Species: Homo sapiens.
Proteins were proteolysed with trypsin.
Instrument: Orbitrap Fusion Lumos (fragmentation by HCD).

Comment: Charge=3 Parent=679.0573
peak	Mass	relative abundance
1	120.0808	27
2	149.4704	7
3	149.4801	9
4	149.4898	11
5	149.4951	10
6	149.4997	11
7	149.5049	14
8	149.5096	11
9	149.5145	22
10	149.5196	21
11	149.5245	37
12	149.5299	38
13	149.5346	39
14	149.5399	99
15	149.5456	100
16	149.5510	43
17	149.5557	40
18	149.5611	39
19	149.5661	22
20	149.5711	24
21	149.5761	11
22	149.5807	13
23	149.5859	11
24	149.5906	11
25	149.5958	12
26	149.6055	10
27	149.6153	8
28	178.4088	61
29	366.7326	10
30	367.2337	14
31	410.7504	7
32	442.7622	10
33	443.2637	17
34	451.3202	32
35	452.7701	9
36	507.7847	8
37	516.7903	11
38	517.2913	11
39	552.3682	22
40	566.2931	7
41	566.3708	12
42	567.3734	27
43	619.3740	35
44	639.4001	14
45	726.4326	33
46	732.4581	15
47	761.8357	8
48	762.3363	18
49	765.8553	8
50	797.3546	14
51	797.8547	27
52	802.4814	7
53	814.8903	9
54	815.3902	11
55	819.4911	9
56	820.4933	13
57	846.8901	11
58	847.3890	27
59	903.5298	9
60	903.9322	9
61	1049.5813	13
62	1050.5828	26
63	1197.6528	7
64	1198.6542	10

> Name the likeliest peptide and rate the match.
(+304.21)-SLNLSTEFISSTK(+304.21)
Assignment confidence: 0.99

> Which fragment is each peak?
120.0808 immonium F, 451.3202 y1, 552.3682 y2, 619.3740 b3, 639.4001 y3, 726.4326 y4, 732.4581 b4, 819.4911 b5, 1049.5813 b7, 1198.6542 y8-H2O

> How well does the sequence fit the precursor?
Calculated m/z: 679.0571; error: +0.3 ppm.